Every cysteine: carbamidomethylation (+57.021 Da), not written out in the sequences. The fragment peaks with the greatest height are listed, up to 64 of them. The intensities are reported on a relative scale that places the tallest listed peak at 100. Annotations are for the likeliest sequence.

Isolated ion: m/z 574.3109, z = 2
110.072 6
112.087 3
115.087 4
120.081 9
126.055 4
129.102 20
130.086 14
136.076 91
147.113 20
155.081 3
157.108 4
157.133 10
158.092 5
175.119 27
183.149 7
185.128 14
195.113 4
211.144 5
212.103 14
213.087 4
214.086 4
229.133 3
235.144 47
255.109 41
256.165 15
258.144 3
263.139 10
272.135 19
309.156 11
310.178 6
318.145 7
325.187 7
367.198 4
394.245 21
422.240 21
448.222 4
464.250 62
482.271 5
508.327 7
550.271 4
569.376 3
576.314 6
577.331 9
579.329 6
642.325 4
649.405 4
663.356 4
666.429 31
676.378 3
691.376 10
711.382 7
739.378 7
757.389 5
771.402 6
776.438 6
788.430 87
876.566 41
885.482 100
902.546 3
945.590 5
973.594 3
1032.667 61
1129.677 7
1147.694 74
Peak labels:
y1-H2O: 129.102
y1-NH3: 130.086
imm. Y: 136.076
y1: 147.113
int PG: 155.081
int IP-CO: 183.149
int PP: 195.113
int IP: 211.144
int PN: 212.103
a2: 235.144
b2: 263.139
int PPN: 309.156
y2: 310.178
int PGY: 318.145
int PNI: 325.187
y3: 367.198
int PPNI: 422.240
y4: 464.250
int PPNIPG: 576.314
y5: 577.331
int PNIPGY: 642.325
y6: 691.376
y7-NH3: 771.402
y7: 788.430
y8: 885.482
ID: VYPPNIPGYK
ID confidence: 0.99
Modifications: none; Formula: C56H82N12O14; Theoretical neutral mass: 1146.6073 Da; Precursor error: -0.1 ppm; Explained intensity: 54%; Bond coverage: 8 of 9; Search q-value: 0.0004; Protein: NADH-ubiquinone oxidoreductase subunit 8 (LOC118264211, A0A2H1VBZ2); Protein's organism: Spodoptera frugiperda; Precursor neutral mass: 1146.607 Da; Residues whose order the peaks leave open: V1-Y2

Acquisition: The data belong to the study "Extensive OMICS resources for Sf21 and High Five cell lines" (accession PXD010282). Species in the dataset: Spodoptera frugiperda and Trichoplusia ni. Experimental condition: strain: Sf21; material: cells; extract: tryptic peptides, high pH reversed-phase prefractionated; method: MaxQuant Andromeda peak list, HCD FTMS. The digestion used trypsin. The peak lists were processed by MaxQuant, which moves fragments of known charge to their 1+ m/z.